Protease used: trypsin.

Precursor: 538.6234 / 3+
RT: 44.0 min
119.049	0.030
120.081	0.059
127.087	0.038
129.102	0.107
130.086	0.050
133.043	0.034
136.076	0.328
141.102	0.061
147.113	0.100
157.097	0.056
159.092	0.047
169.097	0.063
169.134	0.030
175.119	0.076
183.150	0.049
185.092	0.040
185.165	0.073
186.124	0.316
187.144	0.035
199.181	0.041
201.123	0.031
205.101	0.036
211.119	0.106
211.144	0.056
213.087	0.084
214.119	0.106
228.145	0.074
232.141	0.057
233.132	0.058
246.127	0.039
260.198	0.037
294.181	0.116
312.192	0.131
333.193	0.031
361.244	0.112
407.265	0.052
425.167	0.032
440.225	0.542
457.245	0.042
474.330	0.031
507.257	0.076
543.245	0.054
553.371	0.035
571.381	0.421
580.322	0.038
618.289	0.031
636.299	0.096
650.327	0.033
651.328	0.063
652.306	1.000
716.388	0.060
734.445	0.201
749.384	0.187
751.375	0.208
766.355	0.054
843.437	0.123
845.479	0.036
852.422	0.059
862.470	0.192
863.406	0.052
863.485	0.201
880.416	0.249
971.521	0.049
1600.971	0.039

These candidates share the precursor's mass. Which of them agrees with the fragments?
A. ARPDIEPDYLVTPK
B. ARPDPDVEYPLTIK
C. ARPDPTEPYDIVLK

B = ARPDPDVEYPLTIK. The b and y ions that match come to 3 for A, 12 for B and 4 for C.

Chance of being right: 99%
Peaks accounted for: [(652.306, "b6"), (440.225, "b4"), (571.381, "y5"), (136.076, "immonium Y"), (880.416, "b8"), (751.375, "b7"), (863.485, "y7"), (734.445, "y6"), (312.192, "int. PLT"), (294.181, "int. PLT-H2O"), (361.244, "y3"), (129.102, "y1-H2O"), (211.119, "b2-NH3"), (147.113, "y1"), (213.087, "int. PD"), (228.145, "b2"), (852.422, "a8"), (211.144, "int. PL"), (130.086, "y1-NH3"), (183.150, "int. PL-CO"), (185.092, "int. PD-CO"), (260.198, "y2"), (845.479, "y7-H2O"), (553.371, "y5-H2O"), (425.167, "int. PDPD"), (474.330, "y4")]
Likely also present: NVIIESSWK/2 at m/z 538.29, with b2 214.119, y2 333.193, y4 507.257, y5 636.299, y6 749.384, y7 862.470